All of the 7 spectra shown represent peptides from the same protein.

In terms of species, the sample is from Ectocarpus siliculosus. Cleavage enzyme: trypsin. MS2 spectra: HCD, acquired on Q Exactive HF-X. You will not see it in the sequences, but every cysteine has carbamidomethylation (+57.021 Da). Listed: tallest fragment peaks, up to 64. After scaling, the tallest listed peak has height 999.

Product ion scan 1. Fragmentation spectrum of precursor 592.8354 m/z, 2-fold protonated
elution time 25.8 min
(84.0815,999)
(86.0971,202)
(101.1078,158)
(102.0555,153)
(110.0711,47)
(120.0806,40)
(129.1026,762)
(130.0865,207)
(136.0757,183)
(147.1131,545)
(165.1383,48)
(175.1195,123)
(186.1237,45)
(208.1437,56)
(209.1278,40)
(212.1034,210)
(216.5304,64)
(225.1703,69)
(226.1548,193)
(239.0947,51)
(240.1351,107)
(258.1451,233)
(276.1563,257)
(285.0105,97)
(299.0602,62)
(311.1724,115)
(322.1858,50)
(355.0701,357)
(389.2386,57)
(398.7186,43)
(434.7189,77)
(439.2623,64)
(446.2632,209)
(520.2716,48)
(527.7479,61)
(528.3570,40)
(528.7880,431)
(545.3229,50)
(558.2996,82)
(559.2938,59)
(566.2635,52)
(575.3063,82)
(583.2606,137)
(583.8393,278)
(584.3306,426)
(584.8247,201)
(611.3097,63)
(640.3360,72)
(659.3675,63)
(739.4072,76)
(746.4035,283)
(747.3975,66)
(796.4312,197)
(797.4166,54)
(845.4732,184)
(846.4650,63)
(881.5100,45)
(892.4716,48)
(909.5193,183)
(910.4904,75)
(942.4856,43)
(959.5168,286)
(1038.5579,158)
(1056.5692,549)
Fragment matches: 147.1131 = y1, 276.1563 = y2, 389.2386 = y3, 446.2632 = y4, 545.3229 = y5, 659.3675 = y6, 746.4035 = y7, 845.4732 = y8, 959.5168 = y9, 1056.5692 = y10, 528.7880 = y10(2+), 226.1548 = b2, 439.2623 = b4, 640.3360 = b6, 739.4072 = b7, 796.4312 = b8, 398.7186 = b8(2+), 909.5193 = b9, 1038.5579 = b10, 129.1026 = y1-H2O, 130.0865 = y1-NH3, 258.1451 = y2-H2O, 942.4856 = y9-NH3, 520.2716 = y10-NH3(2+), 208.1437 = b2-H2O, 209.1278 = b2-NH3, 322.1858 = b3-H2O, 101.1078 = a1, 212.1034 = int. PN, 311.1724 = int. PNV, 84.0815 = imm. K-NH3, 86.0971 = imm. L/I, 102.0555 = imm. E
Peptide: KPNVSNVGLEK 0.99

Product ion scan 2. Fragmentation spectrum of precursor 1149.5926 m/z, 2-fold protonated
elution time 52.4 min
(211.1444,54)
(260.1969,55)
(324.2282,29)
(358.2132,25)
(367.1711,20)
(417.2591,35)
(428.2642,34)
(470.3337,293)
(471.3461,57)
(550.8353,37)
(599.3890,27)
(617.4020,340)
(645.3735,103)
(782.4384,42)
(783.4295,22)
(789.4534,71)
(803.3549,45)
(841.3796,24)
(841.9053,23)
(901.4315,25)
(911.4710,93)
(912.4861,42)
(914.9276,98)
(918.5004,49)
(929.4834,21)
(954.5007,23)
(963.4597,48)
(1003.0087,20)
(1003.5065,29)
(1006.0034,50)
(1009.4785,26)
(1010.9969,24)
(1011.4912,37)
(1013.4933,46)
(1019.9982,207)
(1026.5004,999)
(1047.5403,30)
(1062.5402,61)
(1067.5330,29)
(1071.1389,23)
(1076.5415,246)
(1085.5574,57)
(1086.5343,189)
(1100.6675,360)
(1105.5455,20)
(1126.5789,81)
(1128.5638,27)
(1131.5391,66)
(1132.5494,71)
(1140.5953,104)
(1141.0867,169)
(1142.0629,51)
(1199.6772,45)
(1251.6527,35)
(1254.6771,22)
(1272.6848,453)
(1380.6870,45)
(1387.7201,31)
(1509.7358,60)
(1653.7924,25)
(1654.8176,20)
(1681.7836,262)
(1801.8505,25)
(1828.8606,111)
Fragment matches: 260.1969 = y2, 470.3337 = y4, 617.4020 = y5, 789.4534 = y7, 918.5004 = y8, 1047.5403 = y9, 1272.6848 = y11, 1387.7201 = y12, 1653.7924 = y14, 417.2591 = b3, 645.3735 = b5, 782.4384 = b6, 911.4710 = b7, 1026.5004 = b8, 1251.6527 = b10, 1380.6870 = b11, 1509.7358 = b12, 1681.7836 = b14, 1828.8606 = b15, 914.9276 = b15(2+), 963.4597 = b16(2+), 1019.9982 = b17(2+), 1076.5415 = b18(2+), 1254.6771 = y11-H2O, 1009.4785 = b8-NH3, 1105.5455 = b9-H2O, 1010.9969 = b17-H2O(2+), 1011.4912 = b17-NH3(2+), 1067.5330 = b18-H2O(2+), 1140.5953 = p-H2O(2+), 1141.0867 = p-NH3(2+), 211.1444 = int. PL, 324.2282 = int. PLI, 358.2132 = int. FPL
Peptide: FLRVEHEDPKEEGDFPLIK 0.99

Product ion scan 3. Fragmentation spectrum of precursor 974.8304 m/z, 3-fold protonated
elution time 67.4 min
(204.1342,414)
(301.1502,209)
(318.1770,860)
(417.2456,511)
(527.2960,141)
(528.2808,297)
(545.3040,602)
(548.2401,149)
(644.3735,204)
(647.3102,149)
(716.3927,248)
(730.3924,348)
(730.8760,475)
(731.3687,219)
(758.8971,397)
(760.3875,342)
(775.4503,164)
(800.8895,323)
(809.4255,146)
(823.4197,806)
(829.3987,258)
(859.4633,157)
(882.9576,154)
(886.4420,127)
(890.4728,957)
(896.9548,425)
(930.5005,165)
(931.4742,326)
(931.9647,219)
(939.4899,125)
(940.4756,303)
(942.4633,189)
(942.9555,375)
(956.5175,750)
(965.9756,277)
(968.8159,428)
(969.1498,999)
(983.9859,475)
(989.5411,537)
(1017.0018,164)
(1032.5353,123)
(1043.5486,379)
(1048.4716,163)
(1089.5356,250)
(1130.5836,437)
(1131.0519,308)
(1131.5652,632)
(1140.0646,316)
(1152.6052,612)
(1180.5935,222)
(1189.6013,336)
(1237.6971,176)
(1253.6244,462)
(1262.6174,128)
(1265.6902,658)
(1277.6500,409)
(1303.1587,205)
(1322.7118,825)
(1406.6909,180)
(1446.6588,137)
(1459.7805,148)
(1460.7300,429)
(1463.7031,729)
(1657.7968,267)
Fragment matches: 204.1342 = y2, 318.1770 = y3, 417.2456 = y4, 545.3040 = y5, 644.3735 = y6, 859.4633 = y8, 956.5175 = y9, 1043.5486 = y10, 1130.5836 = y11, 1277.6500 = y12, 1406.6909 = y13, 1463.7031 = y14, 800.8895 = y15(2+), 1657.7968 = y16, 829.3987 = y16(2+), 1017.0018 = y19(2+), 775.4503 = b7, 890.4728 = b8, 989.5411 = b9, 1152.6052 = b10, 1265.6902 = b11, 1322.7118 = b12, 1459.7805 = b13, 730.3924 = b13(2+), 758.8971 = b14(2+), 823.4197 = b15(2+), 896.9548 = b16(2+), 940.4756 = b17(2+), 983.9859 = b18(2+), 1089.5356 = b20(2+), 1140.0646 = b21(2+), 1189.6013 = b22(2+), 1253.6244 = b23(2+), 1303.1587 = b24(2+), 301.1502 = y3-NH3, 528.2808 = y5-NH3, 939.4899 = y9-NH3, 931.4742 = b17-H2O(2+), 931.9647 = b17-NH3(2+), 1180.5935 = b22-H2O(2+), 1237.6971 = a11, 969.1498 = p-NH3(3+)
Peptide: RFTSLGIDVYIGHGEFSSPNTVQVNGK 0.99

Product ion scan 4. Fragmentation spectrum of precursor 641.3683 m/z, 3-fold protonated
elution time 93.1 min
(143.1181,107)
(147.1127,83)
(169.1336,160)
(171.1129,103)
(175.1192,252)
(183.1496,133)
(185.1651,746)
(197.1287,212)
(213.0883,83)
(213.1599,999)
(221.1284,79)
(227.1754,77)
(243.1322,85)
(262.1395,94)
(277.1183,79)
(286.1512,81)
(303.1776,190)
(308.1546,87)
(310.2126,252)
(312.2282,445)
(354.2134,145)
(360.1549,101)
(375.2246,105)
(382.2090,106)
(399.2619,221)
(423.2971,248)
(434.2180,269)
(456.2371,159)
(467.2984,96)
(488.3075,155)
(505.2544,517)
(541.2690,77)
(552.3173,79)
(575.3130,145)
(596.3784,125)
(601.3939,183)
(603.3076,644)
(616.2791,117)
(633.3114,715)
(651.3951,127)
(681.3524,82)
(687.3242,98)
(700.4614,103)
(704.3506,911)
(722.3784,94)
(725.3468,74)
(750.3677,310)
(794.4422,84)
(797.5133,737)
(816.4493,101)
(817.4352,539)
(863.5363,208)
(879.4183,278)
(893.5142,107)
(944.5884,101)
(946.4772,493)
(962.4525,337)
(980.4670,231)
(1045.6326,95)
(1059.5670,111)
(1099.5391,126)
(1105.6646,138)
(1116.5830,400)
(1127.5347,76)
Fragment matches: 175.1192 = y1, 303.1776 = y2, 434.2180 = y3, 505.2544 = y4, 633.3114 = y5, 704.3506 = y6, 817.4352 = y7, 946.4772 = y8, 1059.5670 = y9, 1116.5830 = y10, 213.1599 = b2, 312.2282 = b3, 596.3784 = b7, 863.5363 = b10, 1105.6646 = b12, 286.1512 = y2-NH3, 687.3242 = y6-NH3, 185.1651 = a2, 143.1181 = int. IG-CO, 171.1129 = int. IG, 243.1322 = int. LE
Peptide: LVVIGGGPIGLELAQAMQR 0.99
Likely also present: RMPAFFETFPVILIDK/3 at m/z 642.02, with 147.1127 = y1, 262.1395 = y2, 375.2246 = y3, 456.2371 = b4, 488.3075 = y4, 601.3939 = y5, 603.3076 = b5, 700.4614 = y6, 797.5133 = y7, 879.4183 = b7, 944.5884 = y8, 980.4670 = b8, 1045.6326 = y9, 1127.5347 = b9

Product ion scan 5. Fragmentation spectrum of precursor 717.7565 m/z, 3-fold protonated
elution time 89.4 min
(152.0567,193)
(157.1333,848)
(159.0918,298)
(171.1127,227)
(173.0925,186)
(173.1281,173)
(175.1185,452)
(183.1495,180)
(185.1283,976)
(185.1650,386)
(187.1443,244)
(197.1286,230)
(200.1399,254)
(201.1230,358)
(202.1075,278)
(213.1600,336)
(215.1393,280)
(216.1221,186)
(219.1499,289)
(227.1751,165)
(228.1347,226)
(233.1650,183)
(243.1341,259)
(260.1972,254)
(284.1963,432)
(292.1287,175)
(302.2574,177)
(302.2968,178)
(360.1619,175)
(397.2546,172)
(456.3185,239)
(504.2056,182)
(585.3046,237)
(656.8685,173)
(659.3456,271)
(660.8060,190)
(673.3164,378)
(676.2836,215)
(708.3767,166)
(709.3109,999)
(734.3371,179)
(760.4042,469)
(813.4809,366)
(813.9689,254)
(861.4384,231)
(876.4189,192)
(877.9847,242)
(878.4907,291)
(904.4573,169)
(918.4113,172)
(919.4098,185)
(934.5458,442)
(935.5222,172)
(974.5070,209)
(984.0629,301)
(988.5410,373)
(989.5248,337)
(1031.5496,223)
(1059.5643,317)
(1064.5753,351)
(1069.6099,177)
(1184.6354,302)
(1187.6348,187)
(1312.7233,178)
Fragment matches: 260.1972 = y2, 397.2546 = y3, 1069.6099 = y9, 1184.6354 = y10, 1312.7233 = y11, 656.8685 = y11(2+), 813.4809 = y14(2+), 877.9847 = y15(2+), 934.5458 = y16(2+), 984.0629 = y17(2+), 185.1283 = b2, 284.1963 = b3, 157.1333 = a2, 878.4907 = y15(2+) 13C
Peptide: AIVLESLLKDGLNLQFHLK 0.99

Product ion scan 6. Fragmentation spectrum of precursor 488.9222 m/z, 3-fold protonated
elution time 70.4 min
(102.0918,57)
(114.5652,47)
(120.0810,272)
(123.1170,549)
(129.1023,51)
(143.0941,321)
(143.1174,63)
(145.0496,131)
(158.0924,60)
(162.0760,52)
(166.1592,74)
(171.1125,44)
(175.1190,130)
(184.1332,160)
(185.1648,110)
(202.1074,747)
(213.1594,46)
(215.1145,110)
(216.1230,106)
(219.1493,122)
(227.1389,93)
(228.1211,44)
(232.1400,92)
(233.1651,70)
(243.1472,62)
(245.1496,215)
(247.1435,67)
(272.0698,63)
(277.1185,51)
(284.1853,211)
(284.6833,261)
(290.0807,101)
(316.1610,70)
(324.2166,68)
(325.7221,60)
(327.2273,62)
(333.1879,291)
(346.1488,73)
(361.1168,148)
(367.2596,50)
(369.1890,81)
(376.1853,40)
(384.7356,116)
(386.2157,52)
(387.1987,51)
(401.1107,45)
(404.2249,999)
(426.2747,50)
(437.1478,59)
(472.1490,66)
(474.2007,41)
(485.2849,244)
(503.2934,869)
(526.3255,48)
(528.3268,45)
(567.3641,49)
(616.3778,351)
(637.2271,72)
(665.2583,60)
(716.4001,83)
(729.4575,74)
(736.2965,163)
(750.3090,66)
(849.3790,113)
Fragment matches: 175.1190 = y1, 232.1400 = y2, 333.1879 = y3, 404.2249 = y4, 503.2934 = y5, 616.3778 = y6, 729.4575 = y7, 247.1435 = b2, 376.1853 = b3, 665.2583 = b5, 736.2965 = b6, 849.3790 = b7, 158.0924 = y1-NH3, 215.1145 = y2-NH3, 316.1610 = y3-NH3, 386.2157 = y4-H2O, 387.1987 = y4-NH3, 485.2849 = y5-H2O, 243.1472 = y5-H2O(2+), 219.1493 = a2, 143.1174 = int. VA-CO, 171.1125 = int. VA, 185.1648 = int. LV-CO, 213.1594 = int. LV, 272.0698 = int. EC-H2O, 277.1185 = int. FE, 290.0807 = int. EC, 361.1168 = int. CEA, 437.1478 = int. FEC, 474.2007 = int. CEAL, 120.0810 = imm. F
Peptide: VFECEALLVATGR 0.99

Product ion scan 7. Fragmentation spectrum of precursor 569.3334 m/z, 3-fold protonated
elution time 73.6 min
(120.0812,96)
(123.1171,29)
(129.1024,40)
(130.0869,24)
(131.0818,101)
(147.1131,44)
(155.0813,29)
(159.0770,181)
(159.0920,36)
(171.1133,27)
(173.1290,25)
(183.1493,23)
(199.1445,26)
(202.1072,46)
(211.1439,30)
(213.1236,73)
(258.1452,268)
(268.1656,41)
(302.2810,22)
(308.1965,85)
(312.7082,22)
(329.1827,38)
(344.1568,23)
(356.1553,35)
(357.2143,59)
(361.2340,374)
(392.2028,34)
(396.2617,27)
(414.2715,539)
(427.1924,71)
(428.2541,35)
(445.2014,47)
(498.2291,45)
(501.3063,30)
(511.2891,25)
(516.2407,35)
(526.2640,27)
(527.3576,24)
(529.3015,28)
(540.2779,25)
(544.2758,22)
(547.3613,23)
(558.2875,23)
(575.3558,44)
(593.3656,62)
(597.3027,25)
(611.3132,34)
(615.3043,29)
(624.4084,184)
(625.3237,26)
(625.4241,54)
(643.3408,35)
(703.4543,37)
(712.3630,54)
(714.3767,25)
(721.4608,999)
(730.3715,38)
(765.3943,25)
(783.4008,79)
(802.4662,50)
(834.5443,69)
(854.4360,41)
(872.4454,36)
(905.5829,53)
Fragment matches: 147.1131 = y1, 414.2715 = y4, 527.3576 = y5, 624.4084 = y6, 312.7082 = y6(2+), 721.4608 = y7, 361.2340 = y7(2+), 834.5443 = y8, 905.5829 = y9, 159.0770 = b2, 258.1452 = b3, 357.2143 = b4, 428.2541 = b5, 529.3015 = b6, 643.3408 = b8, 730.3715 = b9, 872.4454 = b11, 129.1024 = y1-H2O, 130.0869 = y1-NH3, 396.2617 = y4-H2O, 511.2891 = b6-H2O, 712.3630 = b9-H2O, 783.4008 = b10-H2O, 854.4360 = b11-H2O, 131.0818 = a2, 501.3063 = a6, 155.0813 = int. PG, 171.1133 = int. AV, 183.1493 = int. LP-CO, 199.1445 = int. VV, 211.1439 = int. LP, 268.1656 = int. IPG, 308.1965 = int. LPP, 329.1827 = int. VATG, 575.3558 = int. PPIPGL
Peptide: SAVVATGGSAALPPIPGLK 0.99

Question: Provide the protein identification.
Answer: Mercuric reductase A (Esi_0098_0083, D7G9I3).

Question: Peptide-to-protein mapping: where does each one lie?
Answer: RFTSLGIDVYIGHGEFSSPNTVQVNGK (19-45), SAVVATGGSAALPPIPGLK (51-69), LVVIGGGPIGLELAQAMQR (89-107), AIVLESLLKDGLNLQFHLK (131-149), FLRVEHEDPKEEGDFPLIK (150-168), VFECEALLVATGR (179-191), KPNVSNVGLEK (192-202).

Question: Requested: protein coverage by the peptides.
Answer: Of 399 residues, they cover 127 (32%).